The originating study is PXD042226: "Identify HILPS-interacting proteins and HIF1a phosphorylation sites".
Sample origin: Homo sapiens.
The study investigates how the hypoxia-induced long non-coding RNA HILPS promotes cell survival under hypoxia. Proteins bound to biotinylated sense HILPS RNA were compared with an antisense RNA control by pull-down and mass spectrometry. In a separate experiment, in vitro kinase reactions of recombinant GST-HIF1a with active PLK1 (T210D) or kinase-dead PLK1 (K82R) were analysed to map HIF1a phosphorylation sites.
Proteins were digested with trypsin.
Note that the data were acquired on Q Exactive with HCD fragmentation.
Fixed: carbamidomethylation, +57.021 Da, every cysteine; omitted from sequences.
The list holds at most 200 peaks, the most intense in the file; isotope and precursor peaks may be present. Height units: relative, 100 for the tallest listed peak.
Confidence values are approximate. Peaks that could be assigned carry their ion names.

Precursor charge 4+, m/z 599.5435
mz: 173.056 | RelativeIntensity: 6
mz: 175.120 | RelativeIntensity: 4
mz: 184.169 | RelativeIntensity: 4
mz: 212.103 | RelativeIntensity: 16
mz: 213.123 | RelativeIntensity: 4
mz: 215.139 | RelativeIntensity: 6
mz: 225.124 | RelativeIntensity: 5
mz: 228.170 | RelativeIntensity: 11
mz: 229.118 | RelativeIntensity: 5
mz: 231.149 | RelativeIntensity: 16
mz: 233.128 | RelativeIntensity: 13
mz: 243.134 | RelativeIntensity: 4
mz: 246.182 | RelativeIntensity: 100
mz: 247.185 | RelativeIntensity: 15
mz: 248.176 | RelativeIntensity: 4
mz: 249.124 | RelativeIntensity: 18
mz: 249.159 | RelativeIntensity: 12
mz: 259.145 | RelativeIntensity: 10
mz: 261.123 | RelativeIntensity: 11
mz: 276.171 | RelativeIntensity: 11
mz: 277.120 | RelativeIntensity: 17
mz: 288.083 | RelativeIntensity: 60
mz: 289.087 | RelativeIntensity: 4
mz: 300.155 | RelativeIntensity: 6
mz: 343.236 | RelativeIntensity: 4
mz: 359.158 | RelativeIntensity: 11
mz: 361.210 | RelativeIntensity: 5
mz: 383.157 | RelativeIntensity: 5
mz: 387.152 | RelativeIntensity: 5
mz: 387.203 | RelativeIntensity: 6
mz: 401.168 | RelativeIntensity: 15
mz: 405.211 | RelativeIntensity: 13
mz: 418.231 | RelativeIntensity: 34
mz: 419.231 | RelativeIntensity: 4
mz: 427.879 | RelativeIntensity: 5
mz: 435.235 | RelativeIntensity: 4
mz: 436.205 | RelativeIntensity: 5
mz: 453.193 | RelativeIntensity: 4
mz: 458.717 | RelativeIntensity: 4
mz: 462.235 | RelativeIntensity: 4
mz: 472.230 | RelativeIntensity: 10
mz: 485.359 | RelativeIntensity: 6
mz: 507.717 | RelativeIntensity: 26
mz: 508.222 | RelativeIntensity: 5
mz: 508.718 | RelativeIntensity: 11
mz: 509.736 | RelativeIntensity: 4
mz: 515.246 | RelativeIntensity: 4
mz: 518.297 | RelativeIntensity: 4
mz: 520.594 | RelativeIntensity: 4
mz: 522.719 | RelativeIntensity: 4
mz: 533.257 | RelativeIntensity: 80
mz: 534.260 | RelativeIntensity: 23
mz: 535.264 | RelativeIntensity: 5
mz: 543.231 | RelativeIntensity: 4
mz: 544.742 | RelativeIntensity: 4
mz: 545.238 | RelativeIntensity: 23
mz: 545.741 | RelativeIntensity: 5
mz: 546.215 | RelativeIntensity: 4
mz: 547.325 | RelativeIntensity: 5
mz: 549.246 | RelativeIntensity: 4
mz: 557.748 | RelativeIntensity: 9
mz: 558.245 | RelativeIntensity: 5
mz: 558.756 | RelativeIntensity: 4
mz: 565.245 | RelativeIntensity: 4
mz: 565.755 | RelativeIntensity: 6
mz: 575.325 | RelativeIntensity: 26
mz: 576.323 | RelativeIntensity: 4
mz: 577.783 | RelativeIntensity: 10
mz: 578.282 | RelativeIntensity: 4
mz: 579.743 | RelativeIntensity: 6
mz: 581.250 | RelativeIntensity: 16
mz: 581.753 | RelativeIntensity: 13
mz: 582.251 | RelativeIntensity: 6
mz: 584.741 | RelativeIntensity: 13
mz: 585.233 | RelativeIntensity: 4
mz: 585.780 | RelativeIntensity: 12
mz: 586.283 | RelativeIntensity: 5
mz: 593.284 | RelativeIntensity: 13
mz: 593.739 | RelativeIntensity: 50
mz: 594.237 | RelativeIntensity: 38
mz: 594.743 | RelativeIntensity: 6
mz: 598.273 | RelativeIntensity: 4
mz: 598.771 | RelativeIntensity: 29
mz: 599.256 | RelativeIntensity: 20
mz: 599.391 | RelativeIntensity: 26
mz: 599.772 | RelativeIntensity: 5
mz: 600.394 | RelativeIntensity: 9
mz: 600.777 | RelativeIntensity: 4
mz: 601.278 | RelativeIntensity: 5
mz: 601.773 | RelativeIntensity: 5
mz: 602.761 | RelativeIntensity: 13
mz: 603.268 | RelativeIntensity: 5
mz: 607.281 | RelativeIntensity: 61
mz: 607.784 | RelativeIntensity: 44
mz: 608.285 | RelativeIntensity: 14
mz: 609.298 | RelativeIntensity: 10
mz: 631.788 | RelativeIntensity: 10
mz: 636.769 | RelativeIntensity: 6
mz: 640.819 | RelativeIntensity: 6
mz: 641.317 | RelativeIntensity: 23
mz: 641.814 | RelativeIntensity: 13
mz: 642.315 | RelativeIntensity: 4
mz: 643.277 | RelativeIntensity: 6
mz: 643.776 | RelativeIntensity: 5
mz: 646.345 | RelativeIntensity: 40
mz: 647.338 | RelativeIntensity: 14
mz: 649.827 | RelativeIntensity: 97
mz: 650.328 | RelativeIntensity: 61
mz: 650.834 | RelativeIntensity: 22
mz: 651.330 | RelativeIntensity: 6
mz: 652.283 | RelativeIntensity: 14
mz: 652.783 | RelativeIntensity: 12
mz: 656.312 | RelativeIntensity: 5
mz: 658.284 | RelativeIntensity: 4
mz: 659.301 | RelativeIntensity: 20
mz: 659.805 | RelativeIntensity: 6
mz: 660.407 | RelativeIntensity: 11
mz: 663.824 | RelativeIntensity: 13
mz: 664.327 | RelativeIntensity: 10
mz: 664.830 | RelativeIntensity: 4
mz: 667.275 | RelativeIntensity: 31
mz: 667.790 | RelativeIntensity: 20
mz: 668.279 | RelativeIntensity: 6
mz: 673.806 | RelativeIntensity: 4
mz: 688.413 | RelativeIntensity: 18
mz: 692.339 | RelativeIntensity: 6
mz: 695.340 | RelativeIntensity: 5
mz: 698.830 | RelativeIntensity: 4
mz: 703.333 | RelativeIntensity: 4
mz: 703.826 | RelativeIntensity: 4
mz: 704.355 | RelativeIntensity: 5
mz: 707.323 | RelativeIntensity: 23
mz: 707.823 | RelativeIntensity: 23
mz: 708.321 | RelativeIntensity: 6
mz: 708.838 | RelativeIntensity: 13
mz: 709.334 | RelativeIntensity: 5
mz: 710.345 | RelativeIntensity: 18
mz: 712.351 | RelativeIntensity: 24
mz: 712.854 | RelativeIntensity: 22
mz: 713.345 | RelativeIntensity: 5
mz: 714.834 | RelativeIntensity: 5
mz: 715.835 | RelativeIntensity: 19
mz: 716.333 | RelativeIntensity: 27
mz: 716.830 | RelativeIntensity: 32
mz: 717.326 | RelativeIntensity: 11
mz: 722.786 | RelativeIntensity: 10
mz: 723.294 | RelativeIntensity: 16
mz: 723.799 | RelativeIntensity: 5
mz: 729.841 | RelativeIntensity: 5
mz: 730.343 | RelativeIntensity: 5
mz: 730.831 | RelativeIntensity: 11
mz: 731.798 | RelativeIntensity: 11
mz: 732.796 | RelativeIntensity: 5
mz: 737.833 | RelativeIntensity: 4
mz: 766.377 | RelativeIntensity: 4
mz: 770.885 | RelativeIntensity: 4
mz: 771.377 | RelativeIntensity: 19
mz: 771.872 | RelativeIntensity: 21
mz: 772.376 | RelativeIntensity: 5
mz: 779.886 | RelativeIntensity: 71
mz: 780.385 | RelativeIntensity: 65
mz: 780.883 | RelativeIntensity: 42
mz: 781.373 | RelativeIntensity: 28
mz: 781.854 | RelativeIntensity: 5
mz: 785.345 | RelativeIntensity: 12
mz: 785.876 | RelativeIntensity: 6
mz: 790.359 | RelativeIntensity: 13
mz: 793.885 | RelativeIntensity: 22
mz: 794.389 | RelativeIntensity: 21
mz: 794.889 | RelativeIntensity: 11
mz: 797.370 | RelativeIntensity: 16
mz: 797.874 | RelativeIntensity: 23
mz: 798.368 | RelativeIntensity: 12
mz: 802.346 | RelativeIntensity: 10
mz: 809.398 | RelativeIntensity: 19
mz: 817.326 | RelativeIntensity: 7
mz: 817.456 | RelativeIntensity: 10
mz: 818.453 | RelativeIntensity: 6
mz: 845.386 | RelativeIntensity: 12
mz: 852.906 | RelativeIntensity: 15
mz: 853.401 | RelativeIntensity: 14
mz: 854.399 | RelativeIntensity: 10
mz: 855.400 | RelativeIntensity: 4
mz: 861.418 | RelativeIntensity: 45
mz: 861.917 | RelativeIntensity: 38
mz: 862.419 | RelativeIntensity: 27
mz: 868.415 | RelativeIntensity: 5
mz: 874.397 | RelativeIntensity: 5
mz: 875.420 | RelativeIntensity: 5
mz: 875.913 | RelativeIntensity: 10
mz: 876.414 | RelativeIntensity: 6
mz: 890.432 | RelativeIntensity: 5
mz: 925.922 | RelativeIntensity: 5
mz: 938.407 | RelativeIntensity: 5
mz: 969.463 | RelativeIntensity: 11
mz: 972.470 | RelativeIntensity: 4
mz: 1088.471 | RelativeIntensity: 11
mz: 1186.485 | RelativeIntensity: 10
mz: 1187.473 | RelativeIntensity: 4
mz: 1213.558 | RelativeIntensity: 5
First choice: none found
Precursor neutral mass: 2394.145 Da